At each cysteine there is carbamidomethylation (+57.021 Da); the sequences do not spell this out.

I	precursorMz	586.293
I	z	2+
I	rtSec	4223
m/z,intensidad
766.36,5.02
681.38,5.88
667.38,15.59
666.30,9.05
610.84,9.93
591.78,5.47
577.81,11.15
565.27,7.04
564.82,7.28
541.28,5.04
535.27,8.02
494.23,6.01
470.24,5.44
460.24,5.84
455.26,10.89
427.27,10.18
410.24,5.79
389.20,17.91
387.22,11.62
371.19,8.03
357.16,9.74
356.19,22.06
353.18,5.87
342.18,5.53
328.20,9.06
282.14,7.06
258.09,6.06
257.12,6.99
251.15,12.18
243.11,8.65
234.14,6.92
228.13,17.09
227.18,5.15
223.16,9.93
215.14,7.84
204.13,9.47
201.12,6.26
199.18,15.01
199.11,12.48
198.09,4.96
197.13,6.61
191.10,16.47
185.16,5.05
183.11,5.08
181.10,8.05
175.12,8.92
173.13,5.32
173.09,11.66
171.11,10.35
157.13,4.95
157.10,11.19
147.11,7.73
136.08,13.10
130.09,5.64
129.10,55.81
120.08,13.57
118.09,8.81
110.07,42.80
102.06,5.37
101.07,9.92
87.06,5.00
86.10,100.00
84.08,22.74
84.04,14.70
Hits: {"QNPCVLAPTTA": "medium"}
Observed mass: 1170.571 Da
Assignments: 84.04 is imm Q-NH3; 86.10 is imm L/I; 87.06 is imm N; 101.07 is a1; 173.09 is y2-H2O; 191.10 is y2; 243.11 is b2; 357.16 is int PCV; 371.19 is y4-H2O; 389.20 is y4; 460.24 is y5; 470.24 is int PCVL; 541.28 is int PCVLA; 766.36 is b7-NH3

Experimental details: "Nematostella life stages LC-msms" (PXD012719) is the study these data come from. The sample originates from Nematostella vectensis. Enzyme used for proteolysis: trypsin. The spectra come from Q Exactive, and fragmentation was by HCD.